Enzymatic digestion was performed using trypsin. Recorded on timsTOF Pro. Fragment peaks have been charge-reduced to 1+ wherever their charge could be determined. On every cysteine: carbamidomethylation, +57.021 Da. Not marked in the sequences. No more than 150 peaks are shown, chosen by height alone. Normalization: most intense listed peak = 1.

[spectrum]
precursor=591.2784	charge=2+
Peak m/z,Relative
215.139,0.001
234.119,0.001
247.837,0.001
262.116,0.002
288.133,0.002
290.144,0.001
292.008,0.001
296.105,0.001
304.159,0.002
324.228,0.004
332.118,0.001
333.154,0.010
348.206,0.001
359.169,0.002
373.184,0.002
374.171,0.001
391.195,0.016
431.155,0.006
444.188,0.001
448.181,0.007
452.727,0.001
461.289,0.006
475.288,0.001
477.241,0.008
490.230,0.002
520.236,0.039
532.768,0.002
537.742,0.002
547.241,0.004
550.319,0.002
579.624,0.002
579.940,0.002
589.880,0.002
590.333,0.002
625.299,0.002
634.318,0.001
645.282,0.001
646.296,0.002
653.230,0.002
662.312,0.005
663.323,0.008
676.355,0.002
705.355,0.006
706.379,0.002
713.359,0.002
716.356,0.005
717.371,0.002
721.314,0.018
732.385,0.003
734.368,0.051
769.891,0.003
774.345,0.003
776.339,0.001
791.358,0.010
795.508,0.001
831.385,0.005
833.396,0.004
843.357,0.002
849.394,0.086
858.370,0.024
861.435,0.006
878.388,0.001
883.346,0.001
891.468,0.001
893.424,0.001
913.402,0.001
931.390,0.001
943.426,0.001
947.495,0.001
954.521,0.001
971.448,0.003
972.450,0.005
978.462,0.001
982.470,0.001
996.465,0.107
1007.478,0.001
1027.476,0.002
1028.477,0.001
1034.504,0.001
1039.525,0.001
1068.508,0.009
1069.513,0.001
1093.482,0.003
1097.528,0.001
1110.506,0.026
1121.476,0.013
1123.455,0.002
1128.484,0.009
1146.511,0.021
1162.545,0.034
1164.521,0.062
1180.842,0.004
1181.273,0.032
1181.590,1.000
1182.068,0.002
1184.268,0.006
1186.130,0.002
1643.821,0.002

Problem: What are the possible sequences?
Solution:
1. ANFDK[hydroxyisobutyryl]ESER [probable, 90%]

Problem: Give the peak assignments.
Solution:
* 304.159 = y2
* 333.154 = b3
* 373.184 = y3-H2O
* 374.171 = y3-NH3
* 391.195 = y3
* 431.155 = b4-NH3
* 448.181 = b4
* 520.236 = y4
* 547.241 = y8-NH3++
* 634.318 = a5
* 645.282 = b5-NH3
* 662.312 = b5
* 716.356 = y5-H2O
* 734.368 = y5
* 791.358 = b6
* 831.385 = y6-H2O
* 849.394 = y6
* 878.388 = b7
* 978.462 = y7-H2O
* 996.465 = y7
* 1093.482 = y8-NH3
* 1110.506 = y8

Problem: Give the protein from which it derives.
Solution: Importin subunit beta-1 (Kpnb1, P70168), residues 207 to 215.

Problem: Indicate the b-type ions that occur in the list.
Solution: b3, b4, b5, b6 and b7.